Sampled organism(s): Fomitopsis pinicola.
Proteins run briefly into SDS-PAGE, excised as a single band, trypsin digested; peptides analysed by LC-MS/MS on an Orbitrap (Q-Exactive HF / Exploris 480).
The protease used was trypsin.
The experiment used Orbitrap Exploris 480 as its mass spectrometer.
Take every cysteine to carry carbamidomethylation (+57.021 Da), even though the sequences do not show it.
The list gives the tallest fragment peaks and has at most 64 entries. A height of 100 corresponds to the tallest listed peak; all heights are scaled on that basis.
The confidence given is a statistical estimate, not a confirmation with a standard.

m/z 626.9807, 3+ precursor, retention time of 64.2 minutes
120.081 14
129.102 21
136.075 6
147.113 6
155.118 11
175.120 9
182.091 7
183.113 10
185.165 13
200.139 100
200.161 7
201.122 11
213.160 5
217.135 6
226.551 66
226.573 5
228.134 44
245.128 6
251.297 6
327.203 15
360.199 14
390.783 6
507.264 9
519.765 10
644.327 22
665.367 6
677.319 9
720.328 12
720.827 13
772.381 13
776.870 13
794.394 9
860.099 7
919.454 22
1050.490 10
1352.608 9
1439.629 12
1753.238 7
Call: NIVLSGGSTMFQHFGQR - 0.99
Mods: none | Chemical formula: C82H127N25O24S | Theoretical neutral mass: 1877.9207 Da | Backbone bonds with an ion: 11 of 16 | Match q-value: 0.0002 | Residues the ladder does not order: N1-I2, G6-T9, G15-Q16
Ions assigned: 120.081 imm F, 175.120 y1+, 183.113 internal LS-H2O, 185.165 internal IV-CO, 200.139 a2+, 201.122 internal LS, 213.160 internal IV, 228.134 b2+, 327.203 b3+, 360.199 y3+, 507.264 y4+, 644.327 y5+, 720.328 y13++, 720.827 y13++ isotope, 772.381 y6+, 776.870 y14++, 919.454 y7+, 1050.490 y8+, 1352.608 y12+, 1439.629 y13+